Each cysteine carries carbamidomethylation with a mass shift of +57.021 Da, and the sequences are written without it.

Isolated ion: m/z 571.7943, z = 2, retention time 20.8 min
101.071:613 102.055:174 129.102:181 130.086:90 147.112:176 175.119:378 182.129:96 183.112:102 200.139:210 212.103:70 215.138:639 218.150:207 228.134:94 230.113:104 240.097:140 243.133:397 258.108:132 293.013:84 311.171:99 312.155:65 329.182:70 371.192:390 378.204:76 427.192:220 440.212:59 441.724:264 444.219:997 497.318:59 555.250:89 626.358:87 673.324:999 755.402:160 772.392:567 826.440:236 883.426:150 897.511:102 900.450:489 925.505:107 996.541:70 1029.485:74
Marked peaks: 175.119 [y1], 444.219 [y4], 673.324 [y6], 772.392 [y7], 900.450 [y8], 1029.485 [y9], 243.133 [b2], 371.192 [b3], 427.192 [y4-NH3], 555.250 [y5-NH3], 883.426 [y8-NH3], 441.724 [y8-H2O^2+], 215.138 [a2], 200.139 [int. QV-CO], 212.103 [int. TQ-H2O], 228.134 [int. QV], 230.113 [int. TQ], 258.108 [int. Q(+0.98)Q], 311.171 [int. QVT-H2O], 329.182 [int. QVT], 101.071 [Q immonium]
Plausible peptides: {"LQ(+0.98)QVTQPGDR": "almost certain, 99%"}
Modifications: deamidation on Q2 | Monoisotopic mass: 1141.5728 Da | Mass error: +1.1 ppm | Explained intensity: 76% | Bonds covered: 6 of 9 | Precursor neutral mass: 1141.574 Da | Order not shown by the fragments: T5-Q6, P7-D9

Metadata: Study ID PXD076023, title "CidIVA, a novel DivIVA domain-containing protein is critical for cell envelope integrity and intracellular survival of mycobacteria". The sample: organism: Mycobacterium smegmatis; material: cell lysate immunoprecipitate; treatment: anti-FLAG pull-down; time: 12 h growth. Proteolytic enzyme: trypsin. Acquired on orbitrap with HCD.